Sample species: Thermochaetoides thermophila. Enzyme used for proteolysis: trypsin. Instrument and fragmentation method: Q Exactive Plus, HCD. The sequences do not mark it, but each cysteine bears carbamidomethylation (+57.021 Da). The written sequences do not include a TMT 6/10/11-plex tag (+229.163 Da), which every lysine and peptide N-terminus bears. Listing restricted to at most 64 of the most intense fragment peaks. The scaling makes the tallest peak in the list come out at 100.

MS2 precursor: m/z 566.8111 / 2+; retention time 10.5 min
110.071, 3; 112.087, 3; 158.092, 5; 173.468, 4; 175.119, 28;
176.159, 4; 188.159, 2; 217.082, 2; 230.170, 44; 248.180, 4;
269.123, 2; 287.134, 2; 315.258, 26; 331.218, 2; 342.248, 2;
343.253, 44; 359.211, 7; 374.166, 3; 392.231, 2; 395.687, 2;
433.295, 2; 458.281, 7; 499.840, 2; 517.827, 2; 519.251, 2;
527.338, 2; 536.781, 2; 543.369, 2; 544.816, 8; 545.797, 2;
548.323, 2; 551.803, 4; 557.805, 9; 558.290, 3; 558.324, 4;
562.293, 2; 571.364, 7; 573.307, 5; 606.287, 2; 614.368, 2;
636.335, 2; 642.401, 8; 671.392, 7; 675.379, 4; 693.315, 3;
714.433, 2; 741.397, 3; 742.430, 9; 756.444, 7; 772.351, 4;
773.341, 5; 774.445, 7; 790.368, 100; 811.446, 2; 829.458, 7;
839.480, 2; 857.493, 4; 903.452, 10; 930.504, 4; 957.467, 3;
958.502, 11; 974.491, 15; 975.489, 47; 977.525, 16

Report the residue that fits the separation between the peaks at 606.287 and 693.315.
The spacing comes out at 87.028. That corresponds to serine (S), residue mass 87.032.

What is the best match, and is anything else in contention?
{"LPSSGASER": 0.99}

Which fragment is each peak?
112.087: R-17 immonium
158.092: y(1)-17
175.119: y(1)
217.082: int(SE)
230.170: cleaved tag
287.134: y(2)-17
315.258: a(1)
343.253: b(1)
374.166: y(3)-17
395.687: y(8)^2
519.251: y(5)
527.338: b(3)
557.805: prec-18^2
606.287: y(6)
614.368: b(4)
671.392: b(5)
693.315: y(7)
714.433: a(6)
742.430: b(6)
772.351: y(8)-18
773.341: y(8)-17
790.368: y(8)
811.446: b(7)-18
829.458: b(7)
930.504: a(8)
958.502: b(8)
Probably co-isolated: EVIANTTR, charge 2, m/z 566.83; its peaks: b(2) 458.281, y(5) 562.293, b(3) 571.364, b(4) 642.401, y(6) 675.379, b(5) 756.444, y(7) 774.445, b(6) 857.493